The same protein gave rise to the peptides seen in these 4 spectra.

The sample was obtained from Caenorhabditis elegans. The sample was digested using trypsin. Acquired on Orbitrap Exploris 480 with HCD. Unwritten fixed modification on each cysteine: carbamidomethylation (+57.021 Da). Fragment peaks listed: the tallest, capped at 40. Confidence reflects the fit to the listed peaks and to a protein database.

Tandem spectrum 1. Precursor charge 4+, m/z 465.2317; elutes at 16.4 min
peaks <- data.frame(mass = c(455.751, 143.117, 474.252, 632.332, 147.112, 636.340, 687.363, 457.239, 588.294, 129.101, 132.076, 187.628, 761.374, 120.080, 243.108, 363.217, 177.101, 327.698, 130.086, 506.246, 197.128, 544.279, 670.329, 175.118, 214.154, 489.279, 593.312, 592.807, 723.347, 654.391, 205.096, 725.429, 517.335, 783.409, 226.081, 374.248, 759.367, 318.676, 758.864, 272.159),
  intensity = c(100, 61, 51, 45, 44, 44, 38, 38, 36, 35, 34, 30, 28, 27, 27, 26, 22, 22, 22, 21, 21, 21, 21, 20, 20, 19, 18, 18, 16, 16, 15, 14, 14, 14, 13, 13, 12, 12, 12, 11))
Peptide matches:
1. NQVAM(+15.99)NPHNTVFDAKR, probability 0.99
Peak assignments: y1 at 175.118, y3 at 374.248, y3++ at 187.628, y4 at 489.279, y5 at 636.340, y5++ at 318.676, y9++ at 544.279, y10++ at 592.807, y12++ at 723.347, y13++ at 758.864, y13+++ at 506.246, b2 at 243.108, b2-NH3 at 226.081, F immonium at 120.080, y10++ 13C at 593.312, y13++ 13C at 759.367

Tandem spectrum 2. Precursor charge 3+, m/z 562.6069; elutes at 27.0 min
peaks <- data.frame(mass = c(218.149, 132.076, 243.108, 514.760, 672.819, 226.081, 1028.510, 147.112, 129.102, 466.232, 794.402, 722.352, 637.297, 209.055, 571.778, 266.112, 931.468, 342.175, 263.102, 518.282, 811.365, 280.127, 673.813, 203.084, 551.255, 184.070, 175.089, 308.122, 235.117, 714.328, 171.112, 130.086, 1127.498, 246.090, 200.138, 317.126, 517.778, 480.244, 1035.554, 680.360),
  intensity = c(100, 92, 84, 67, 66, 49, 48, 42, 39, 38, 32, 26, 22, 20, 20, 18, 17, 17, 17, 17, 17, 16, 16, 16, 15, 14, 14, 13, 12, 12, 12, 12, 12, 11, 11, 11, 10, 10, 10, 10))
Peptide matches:
1. NQVAMNPHNTVFDAK, probability 0.99
Peak assignments: y1 at 147.112, y2 at 218.149, y4 at 480.244, y6 at 680.360, y7 at 794.402, y8 at 931.468, y8++ at 466.232, y9 at 1028.510, y9++ at 514.760, y10++ at 571.778, y11++ at 637.297, y12++ at 672.819, y13++ at 722.352, b2 at 243.108, b3 at 342.175, y1-H2O at 129.102, y1-NH3 at 130.086, y2-H2O at 200.138, b2-NH3 at 226.081, internal VA at 171.112, internal AM-CO at 175.089, internal AM at 203.084, internal PH at 235.117, internal MN at 246.090, internal FD at 263.102, internal AMN at 317.126

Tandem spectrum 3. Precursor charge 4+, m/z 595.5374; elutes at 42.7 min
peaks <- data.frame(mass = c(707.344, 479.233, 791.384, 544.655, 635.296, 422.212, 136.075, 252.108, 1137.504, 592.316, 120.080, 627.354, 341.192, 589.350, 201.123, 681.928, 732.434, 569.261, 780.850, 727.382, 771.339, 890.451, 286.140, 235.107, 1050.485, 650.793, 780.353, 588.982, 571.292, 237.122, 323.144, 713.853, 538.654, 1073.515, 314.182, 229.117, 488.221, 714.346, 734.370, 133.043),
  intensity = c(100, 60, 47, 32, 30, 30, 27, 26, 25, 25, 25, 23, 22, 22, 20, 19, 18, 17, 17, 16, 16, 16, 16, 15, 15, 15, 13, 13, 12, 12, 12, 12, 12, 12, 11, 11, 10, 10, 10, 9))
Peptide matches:
1. HNAVGIDLGTTYSCVGVFM(+15.99)HGK, probability 0.99
Peak assignments: y3 at 341.192, y4 at 488.221, y5 at 635.296, y6 at 734.370, y7 at 791.384, y8 at 890.451, y9 at 1050.485, y10 at 1137.504, y10++ at 569.261, y11++ at 650.793, y14++ at 780.353, b2 at 252.108, b3 at 323.144, b4 at 422.212, b5 at 479.233, b6 at 592.316, b7 at 707.344, y5-CH4SO at 571.292, y7-CH4SO at 727.382, y10-CH4SO at 1073.515, y14-H2O++ at 771.339, internal ID-CO at 201.123, internal ID at 229.117, internal GID at 286.140, F immonium at 120.080, C(cam) immonium at 133.043, Y immonium at 136.075, y14++ 13C at 780.850

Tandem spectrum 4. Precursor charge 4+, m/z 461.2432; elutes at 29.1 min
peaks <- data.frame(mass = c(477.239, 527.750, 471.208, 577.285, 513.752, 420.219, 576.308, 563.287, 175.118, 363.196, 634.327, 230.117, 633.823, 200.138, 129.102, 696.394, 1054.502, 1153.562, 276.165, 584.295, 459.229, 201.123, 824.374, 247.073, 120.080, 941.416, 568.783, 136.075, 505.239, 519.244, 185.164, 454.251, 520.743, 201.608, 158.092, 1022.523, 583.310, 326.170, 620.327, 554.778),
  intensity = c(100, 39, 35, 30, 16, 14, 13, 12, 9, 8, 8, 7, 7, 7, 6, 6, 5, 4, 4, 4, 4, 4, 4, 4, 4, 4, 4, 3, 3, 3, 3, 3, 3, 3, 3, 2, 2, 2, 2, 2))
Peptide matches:
1. MDKSQVHDIVLVGGSTR, probability 0.99
Peak assignments: y1 at 175.118, y2 at 276.165, y3 at 363.196, y4 at 420.219, y5 at 477.239, y6 at 576.308, b2 at 247.073, b8 at 941.416, b8++ at 471.208, b9 at 1054.502, b9++ at 527.750, b10 at 1153.562, b10++ at 577.285, b11++ at 633.823, y1-NH3 at 158.092, y4-H2O++ at 201.608, y5-H2O at 459.229, y5-H2O++ at 230.117, b11++ 13C at 634.327

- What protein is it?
  Heat shock protein hsp-1 (hsp-1, P09446).

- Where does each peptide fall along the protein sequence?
  HNAVGIDLGTTYSCVGVFMHGK (4-25), NQVAMNPHNTVFDAK (57-71), NQVAMNPHNTVFDAKR (57-72), MDKSQVHDIVLVGGSTR (327-343).

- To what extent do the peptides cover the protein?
  The peptides cover 55 of the 640 residues, i.e. 9%.